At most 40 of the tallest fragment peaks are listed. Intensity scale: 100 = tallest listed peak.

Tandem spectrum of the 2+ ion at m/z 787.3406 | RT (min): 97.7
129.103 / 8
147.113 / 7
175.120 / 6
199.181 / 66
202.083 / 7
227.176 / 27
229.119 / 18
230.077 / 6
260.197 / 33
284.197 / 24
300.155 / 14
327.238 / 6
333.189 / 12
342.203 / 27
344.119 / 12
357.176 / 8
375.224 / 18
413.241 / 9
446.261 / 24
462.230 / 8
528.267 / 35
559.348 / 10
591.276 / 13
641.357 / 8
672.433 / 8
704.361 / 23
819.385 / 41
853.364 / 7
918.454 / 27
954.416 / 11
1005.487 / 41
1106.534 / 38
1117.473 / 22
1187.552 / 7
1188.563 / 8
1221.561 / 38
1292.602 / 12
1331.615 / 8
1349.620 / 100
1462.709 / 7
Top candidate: NDGGIYTCFAENNR (90%)
Theoretical neutral mass: 1572.6627 Da; Error: +2.5 ppm; Matched intensity: 9%; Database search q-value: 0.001; Protein match: Contactin-1 (CNTN1, Q12860); Protein's organism: Homo sapiens; Neutral mass: 1572.667 Da
Explained peaks:
175.12,y1
853.36,y7
954.42,y8
1117.47,y9
230.08,b2
344.12,b4
202.08,a2

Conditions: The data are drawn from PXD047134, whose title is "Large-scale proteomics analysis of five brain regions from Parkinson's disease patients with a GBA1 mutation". The sample derives from Homo sapiens. Conditions of this sample: material: brain tissue; clinical group: idiopathic Parkinson's disease. Peptides were produced with trypsin as the protease. Spectra were recorded on Q Exactive HF using HCD fragmentation.